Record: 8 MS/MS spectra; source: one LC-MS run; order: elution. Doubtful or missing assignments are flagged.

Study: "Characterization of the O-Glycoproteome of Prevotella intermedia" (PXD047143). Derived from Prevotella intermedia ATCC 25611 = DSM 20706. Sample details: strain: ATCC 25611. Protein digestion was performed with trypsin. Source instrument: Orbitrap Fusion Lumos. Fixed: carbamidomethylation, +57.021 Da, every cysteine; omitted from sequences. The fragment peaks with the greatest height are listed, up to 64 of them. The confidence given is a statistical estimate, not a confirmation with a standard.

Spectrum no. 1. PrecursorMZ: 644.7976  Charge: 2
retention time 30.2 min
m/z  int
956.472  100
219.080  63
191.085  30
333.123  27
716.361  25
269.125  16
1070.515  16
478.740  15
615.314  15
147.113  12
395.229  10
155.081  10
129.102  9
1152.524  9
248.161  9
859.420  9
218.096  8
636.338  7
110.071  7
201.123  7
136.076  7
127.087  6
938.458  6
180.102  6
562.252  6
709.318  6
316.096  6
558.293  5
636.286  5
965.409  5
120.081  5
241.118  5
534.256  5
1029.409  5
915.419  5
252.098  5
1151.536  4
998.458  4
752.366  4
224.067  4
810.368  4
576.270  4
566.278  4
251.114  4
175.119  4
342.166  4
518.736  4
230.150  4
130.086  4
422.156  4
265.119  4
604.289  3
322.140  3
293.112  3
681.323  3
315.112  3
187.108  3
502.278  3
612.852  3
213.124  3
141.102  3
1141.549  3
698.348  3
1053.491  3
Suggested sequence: M[+15.9949]ANPE[+14.0157]TGYFTK, probability 90%
Chemical formula: C57H85N13O19S
Precursor error: +0.1 ppm
Share of listed intensity explained: 75%
Cleavages seen: 10 of 10
Ion assignments: y8+ (956.47); b2+ (219.08); a2+ (191.09); b3+ (333.12); y6+ (716.36); b3-CH4SO+ (269.13); y9+ (1070.52); y8++ (478.74); y5+ (615.31); y1+ (147.11); y3+ (395.23); b2-CH4SO+ (155.08); y1-H2O+ (129.10); y2+ (248.16); y7+ (859.42); immonium Y (136.08); y8-H2O+ (938.46); internal-PE[+14.0157]TGY (562.25); internal-PE[+14.0157]TGYF (709.32); b3-NH3+ (316.10); y4+ (558.29); precursor-NH3++ (636.29); immonium F (120.08); internal-PE[+14.0157] (241.12); internal-PE[+14.0157]T (342.17); y2-H2O+ (230.15); y1-NH3+ (130.09); internal-TGY (322.14); b3-H2O+ (315.11); internal-PE[+14.0157]-CO (213.12); y10+ (1141.55); y6-H2O+ (698.35); y9-NH3+ (1053.49)

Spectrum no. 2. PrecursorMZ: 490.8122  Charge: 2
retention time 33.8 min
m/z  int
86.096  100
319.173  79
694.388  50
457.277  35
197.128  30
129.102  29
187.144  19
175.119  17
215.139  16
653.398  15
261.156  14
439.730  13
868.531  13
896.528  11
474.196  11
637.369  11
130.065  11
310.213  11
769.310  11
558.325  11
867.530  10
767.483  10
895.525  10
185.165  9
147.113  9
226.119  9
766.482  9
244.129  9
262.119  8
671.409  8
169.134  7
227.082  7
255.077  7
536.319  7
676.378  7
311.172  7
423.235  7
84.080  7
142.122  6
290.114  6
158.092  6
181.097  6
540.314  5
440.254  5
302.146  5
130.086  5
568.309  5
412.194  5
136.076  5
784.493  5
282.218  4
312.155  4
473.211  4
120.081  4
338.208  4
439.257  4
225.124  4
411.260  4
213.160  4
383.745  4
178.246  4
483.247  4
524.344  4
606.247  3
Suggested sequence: ITLLT[-18.0106]PVNK, probability 55%; IT[-18.0106]LLTPVNK, probability 10%; LT[-18.0106]LLTPVNK, probability 10%
Ion assignments, assuming the first: immonium L/I (86.10); y4+ (457.28); b2-H2O+ (197.13); y1-H2O+ (129.10); a2+ (187.14); b2+ (215.14); y6+ (653.40); y2+ (261.16); b3-H2O+ (310.21); y8+ (867.53); y1+ (147.11); y7+ (766.48); y2-NH3+ (244.13); internal-PVN (311.17); immonium K-NH3 (84.08); y5+ (540.31); y4-NH3+ (440.25); y1-NH3+ (130.09); internal-TLLT[-18.0106] (411.26); y7++ (383.75); b5+ (524.34)

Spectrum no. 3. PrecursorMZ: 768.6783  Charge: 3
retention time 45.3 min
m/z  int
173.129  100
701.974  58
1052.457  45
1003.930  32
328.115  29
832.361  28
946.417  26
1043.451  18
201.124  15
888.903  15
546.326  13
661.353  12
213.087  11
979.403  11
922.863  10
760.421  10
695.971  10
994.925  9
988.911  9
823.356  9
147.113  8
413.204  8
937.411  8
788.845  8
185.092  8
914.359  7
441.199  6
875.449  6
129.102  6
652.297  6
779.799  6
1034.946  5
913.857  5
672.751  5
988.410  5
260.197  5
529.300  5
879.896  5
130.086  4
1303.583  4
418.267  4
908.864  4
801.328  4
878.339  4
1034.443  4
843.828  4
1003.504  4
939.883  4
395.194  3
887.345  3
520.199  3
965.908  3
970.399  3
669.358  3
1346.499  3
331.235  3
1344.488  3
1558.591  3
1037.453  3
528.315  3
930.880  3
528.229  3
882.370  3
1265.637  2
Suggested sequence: SLPDDISSADYVQDVDQSALK + a calcium ion in place of two protons (+37.947 Da) (site open), probability 90%
Ion assignments: a2+ (173.13); y19+++ (701.97); y19++ (1052.46); y18++ (1003.93); internal-PDD (328.12); y15++ (832.36); y17++ (946.42); y19-H2O++ (1043.45); b2+ (201.12); y16++ (888.90); y5+ (546.33); y6+ (661.35); internal-PD (213.09); y7+ (760.42); y18-H2O++ (994.93); y15-H2O++ (823.36); y1+ (147.11); b4+ (413.20); y17-H2O++ (937.41); y14++ (788.85); internal-PD-CO (185.09); internal-LPDD (441.20); y8+ (875.45); y1-H2O+ (129.10); y2+ (260.20); y5-NH3+ (529.30); y16-H2O++ (879.90); y1-NH3+ (130.09); y4+ (418.27); y9+ (1003.50); b4-H2O+ (395.19); y3+ (331.24); y5-H2O+ (528.32); b5+ (528.23); y11+ (1265.64)

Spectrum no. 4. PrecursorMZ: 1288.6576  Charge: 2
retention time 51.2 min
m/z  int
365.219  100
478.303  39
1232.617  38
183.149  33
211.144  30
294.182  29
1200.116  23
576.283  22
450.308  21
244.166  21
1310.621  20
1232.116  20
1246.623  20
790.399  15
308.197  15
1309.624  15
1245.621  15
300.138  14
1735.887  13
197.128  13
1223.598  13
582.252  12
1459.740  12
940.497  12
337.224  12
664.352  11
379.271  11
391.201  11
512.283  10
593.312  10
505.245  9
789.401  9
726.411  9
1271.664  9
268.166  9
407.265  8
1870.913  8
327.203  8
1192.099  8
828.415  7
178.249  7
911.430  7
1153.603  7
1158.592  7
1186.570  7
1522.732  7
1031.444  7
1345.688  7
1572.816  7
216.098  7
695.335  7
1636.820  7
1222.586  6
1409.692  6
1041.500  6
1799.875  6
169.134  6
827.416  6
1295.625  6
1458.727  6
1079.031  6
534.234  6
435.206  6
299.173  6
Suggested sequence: IPPVAPMAYLNVSGNNFTLANM[+15.9949]PK with an M+1 precursor, probability 90%; IPPVAPMAYLN[+0.9840]VSGNNFTLANM[+15.9949]PK, probability 5%
Chemical formula: C116H183N29O33S2
Share of listed intensity explained: 63%
Cleavages seen: 12 of 23
Ion assignments, assuming the first: internal-PPVA (365.22); b5+ (478.30); a2+ (183.15); b2+ (211.14); internal-PPV (294.18); y5+ (576.28); a5+ (450.31); y2+ (244.17); y12+ 13C (1310.62); y12-CH4SO+ 13C (1246.62); b3+ (308.20); y12+ (1309.62); y12-CH4SO+ (1245.62); internal-APM (300.14); y11+ 13C (1223.60); y14-CH4SO+ 13C (1459.74); b9+ (940.50); a4+ (379.27); y3+ (391.20); y5-CH4SO+ (512.28); internal-PPVAPM (593.31); y4+ (505.25); y7-CH4SO+ (726.41); internal-PVA (268.17); b4+ (407.27); y3-CH4SO+ (327.20); y11-CH4SO+ (1158.59); y14+ (1522.73); y11+ (1222.59); y14-CH4SO+ (1458.73); internal-LAN (299.17)

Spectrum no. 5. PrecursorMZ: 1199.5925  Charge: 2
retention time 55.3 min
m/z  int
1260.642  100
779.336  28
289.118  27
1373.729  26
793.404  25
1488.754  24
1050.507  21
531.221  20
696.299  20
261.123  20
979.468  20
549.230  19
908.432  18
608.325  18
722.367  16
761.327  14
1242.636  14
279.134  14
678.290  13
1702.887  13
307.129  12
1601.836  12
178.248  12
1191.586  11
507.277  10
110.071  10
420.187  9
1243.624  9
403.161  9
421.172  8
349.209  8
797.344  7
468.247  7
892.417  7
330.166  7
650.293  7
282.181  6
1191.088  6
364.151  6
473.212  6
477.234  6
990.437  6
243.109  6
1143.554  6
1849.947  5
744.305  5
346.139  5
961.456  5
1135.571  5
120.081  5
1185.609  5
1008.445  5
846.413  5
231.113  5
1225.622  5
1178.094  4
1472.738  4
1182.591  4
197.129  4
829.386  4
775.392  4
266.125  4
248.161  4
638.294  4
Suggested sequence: [+42.0106]-TYGGQFTIDLPLAADANTGTTTK, probability 85%
Chemical formula: C105H164N26O38
Precursor error: +0.2 ppm
Share of listed intensity explained: 80%
Cleavages seen: 18 of 22
Ion assignments: y13+ (1260.64); b7-H2O+ (779.34); b2-H2O+ (289.12); y14+ (1373.73); y8+ (793.40); y15+ (1488.75); y11+ (1050.51); b5-H2O+ (531.22); b6+ (696.30); y10+ (979.47); b5+ (549.23); y9+ (908.43); y6+ (608.33); y7+ (722.37); y13-H2O+ (1242.64); a2+ (279.13); b6-H2O+ (678.29); y17+ (1702.89); b2+ (307.13); y16+ (1601.84); precursor-NH3++ 13C (1191.59); y5+ (507.28); y13-NH3+ (1243.62); b4-H2O+ (403.16); b4+ (421.17); y3+ (349.21); b7+ (797.34); internal-PLAAD (468.25); b8-H2O+ (892.42); internal-TID (330.17); internal-PLA (282.18); precursor-NH3++ (1191.09); b3+ (364.15); internal-FTID (477.23); internal-GGQ (243.11); y18+ (1849.95); b3-H2O+ (346.14); y10-H2O+ (961.46); immonium F (120.08); b14-H2O+ (1472.74); y8-H2O+ (775.39); y2+ (248.16)

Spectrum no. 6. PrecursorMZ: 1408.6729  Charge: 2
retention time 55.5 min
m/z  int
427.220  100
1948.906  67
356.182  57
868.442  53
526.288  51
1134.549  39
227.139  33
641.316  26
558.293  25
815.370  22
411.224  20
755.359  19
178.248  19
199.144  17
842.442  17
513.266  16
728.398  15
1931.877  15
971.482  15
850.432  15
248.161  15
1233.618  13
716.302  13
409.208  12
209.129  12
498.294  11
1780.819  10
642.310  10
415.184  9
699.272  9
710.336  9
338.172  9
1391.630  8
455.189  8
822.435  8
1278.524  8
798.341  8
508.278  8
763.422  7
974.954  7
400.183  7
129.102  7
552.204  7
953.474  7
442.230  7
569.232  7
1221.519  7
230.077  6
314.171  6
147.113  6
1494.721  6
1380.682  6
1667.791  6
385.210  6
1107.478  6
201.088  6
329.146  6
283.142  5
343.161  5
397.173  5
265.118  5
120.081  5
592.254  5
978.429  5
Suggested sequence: [+42.0106]-ALEAVDNIPAGGGDNFVYENGIFYTK, probability 90%
Chemical formula: C128H186N30O42
Precursor error: -1.0 ppm
Share of listed intensity explained: 81%
Cleavages seen: 19 of 25
Ion assignments: b4+ (427.22); y18+ (1948.91); b3+ (356.18); b8+ (868.44); b5+ (526.29); y9+ (1134.55); b2+ (227.14); b6+ (641.32); y4+ (558.29); y3+ (411.22); b7+ (755.36); a2+ (199.14); y7+ (842.44); y6+ (728.40); y18-NH3+ (1931.88); y8+ (971.48); b8-H2O+ (850.43); y2+ (248.16); y10+ (1233.62); b4-H2O+ (409.21); b2-H2O+ (209.13); a5+ (498.29); y16+ (1780.82); internal-EAVD (415.18); b3-H2O+ (338.17); internal-PAGGGD (455.19); b5-H2O+ (508.28); y18++ (974.95); internal-AVDN (400.18); y1-H2O+ (129.10); y8-H2O+ (953.47); internal-VDNI (442.23); internal-DN (230.08); internal-LEA (314.17); y1+ (147.11); y12+ (1494.72); y11+ (1380.68); internal-EA (201.09); internal-VDN (329.15); internal-PAGG (283.14); internal-DNI (343.16); internal-YT (265.12); immonium F (120.08)

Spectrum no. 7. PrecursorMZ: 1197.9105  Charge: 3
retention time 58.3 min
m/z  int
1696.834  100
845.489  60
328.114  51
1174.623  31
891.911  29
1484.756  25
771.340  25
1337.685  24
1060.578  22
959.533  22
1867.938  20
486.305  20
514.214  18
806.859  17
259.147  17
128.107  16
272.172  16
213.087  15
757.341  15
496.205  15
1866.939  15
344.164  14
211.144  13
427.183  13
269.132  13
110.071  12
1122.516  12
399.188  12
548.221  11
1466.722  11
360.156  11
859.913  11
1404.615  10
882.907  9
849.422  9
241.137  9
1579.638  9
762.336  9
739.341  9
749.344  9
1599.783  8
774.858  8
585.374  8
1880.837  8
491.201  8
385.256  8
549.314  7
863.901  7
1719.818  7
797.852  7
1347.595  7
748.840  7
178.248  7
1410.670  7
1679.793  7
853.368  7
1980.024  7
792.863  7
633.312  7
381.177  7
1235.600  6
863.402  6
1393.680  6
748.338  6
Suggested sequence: [+42.0106]-LMGM[+15.9949]GIFCHELGHALGLPDFYNTNPYVTLPR, probability 70%; [+42.0106]-LM[+15.9949]GMGIFCHELGHALGLPDFYNTNPYVTLPR, probability 20%
Ion assignments, assuming the first: y14+ (1696.83); y7+ (845.49); y10+ (1174.62); b16++ (891.91); y12+ (1484.76); b13++ (771.34); y11+ (1337.69); y9+ (1060.58); y8+ (959.53); y16+ 13C (1867.94); y4+ (486.31); b14++ (806.86); a2+ (259.15); a1+ (128.11); y2+ (272.17); internal-PD (213.09); y16+ (1866.94); b3+ (344.16); internal-LP (211.14); b2-H2O+ (269.13); immonium H (110.07); b5+ (548.22); internal-PDF (360.16); b12+ (1404.62); b16-H2O++ (882.91); b13-H2O++ (762.34); y13+ (1599.78); y5+ (585.37); b4+ (491.20); y3+ (385.26); b15++ 13C (863.90); b14-H2O++ (797.85); b11+ (1347.60); y17+ (1980.02); b15++ (863.40)

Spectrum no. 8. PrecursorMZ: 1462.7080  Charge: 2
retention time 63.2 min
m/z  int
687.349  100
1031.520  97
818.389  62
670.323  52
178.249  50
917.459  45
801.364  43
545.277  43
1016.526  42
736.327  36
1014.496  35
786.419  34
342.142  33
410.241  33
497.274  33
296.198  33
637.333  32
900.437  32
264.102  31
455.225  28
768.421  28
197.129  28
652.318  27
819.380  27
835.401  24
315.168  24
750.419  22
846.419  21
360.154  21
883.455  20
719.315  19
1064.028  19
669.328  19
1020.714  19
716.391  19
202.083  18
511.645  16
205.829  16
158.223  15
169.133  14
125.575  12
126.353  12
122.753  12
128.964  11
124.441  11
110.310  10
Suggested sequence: AAMVSNLMVVLCSESATQPVVNSGTLNM with an M+1 precursor, probability 90%
Chemical formula: C121H207N33O42S4
Share of listed intensity explained: 58%
Cleavages seen: 8 of 27
Ion assignments: b7+ (687.35); y10+ (1031.52); b8+ (818.39); b7-NH3+ (670.32); b9+ (917.46); b8-NH3+ (801.36); b10+ (1016.53); y7+ (736.33); y10-NH3+ (1014.50); internal-PVVN (410.24); internal-PVVNS (497.27); internal-PVV (296.20); b9-NH3+ (900.44); y2+ (264.10); internal-PV (197.13); y8+ (835.40); internal-SNL (315.17); internal-NSGT (360.15); internal-SN (202.08); internal-PV-CO (169.13)